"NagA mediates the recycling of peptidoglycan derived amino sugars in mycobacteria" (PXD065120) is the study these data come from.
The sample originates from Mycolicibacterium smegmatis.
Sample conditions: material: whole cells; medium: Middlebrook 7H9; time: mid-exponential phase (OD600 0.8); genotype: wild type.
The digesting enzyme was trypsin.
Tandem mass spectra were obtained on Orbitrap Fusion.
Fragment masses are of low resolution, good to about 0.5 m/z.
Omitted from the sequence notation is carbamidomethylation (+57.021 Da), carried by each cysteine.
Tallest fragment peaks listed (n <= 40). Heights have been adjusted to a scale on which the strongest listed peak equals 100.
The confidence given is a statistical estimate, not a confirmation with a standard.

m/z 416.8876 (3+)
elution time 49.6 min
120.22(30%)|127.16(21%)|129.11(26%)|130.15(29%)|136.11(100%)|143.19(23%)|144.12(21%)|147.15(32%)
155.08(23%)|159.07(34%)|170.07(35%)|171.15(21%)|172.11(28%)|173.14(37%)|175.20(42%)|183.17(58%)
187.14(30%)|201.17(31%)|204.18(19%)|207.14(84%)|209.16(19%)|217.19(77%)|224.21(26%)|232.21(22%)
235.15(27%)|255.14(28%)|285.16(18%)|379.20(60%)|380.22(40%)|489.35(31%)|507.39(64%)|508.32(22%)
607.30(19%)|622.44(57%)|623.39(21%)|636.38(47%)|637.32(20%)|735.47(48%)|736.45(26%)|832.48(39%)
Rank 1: AYGIAHFLGGSR
Posterior probability: 90%
Molecular formula: C57H85N17O15 | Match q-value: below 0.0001 | Residues whose order the peaks leave open: A1-Y2, G3-H6, L8-S11
Peak identities:
136.11,immonium Y
207.14,a2
217.19,b2-H2O
636.38,y6
175.20,y1
489.35,y5
120.22,immonium F
235.15,b2
637.32,y6 isotope